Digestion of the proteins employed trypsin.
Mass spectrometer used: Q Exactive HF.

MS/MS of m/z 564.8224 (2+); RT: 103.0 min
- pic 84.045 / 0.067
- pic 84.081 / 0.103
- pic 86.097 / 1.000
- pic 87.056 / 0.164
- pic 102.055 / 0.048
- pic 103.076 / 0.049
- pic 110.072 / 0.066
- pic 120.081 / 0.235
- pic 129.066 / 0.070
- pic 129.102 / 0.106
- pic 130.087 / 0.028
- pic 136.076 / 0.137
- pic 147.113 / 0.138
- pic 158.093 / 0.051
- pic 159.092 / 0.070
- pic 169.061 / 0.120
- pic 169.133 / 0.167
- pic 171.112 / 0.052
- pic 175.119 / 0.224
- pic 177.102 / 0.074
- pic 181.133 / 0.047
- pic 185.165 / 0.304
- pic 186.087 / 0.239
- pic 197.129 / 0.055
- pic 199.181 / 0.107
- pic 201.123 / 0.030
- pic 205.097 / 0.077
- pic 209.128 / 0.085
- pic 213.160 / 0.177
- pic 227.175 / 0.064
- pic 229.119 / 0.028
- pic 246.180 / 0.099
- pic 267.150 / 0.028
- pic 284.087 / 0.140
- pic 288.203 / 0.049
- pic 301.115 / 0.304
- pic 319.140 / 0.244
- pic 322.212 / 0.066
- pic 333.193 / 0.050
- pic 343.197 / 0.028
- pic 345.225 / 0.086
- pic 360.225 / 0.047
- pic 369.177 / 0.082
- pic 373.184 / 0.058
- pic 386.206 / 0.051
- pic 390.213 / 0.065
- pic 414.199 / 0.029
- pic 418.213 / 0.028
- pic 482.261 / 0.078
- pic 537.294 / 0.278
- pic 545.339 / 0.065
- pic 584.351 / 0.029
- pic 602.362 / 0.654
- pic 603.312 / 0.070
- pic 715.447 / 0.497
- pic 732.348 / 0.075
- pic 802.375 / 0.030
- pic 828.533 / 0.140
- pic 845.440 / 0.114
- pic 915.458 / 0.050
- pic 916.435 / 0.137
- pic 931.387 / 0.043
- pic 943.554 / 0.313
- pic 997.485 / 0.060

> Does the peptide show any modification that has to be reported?
None.

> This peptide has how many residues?
11 residues in total.

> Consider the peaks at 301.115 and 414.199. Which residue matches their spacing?
For a gap of 113.084, the match is leucine or isoleucine (L/I), with residue mass 113.084.

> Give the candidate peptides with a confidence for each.
1) GQDLLGTVGIR [0.99]

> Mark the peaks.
[(84.045, "immonium Q-NH3"), (86.097, "immonium L/I"), (158.093, "a2"), (169.061, "b2-NH3"), (171.112, "internal LG"), (175.119, "y1"), (186.087, "b2"), (199.181, "internal LL-CO"), (201.123, "internal TV"), (227.175, "internal LL"), (229.119, "internal DL"), (284.087, "b3-NH3"), (288.203, "y2"), (301.115, "b3"), (345.225, "y3"), (386.206, "a4"), (414.199, "b4"), (545.339, "y5"), (584.351, "y6-H2O"), (602.362, "y6"), (715.447, "y7"), (828.533, "y8"), (943.554, "y9")]

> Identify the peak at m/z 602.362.
At m/z 602.362 the ion is y6, which denotes the last 6 residues (GTVGIR), charge 1+.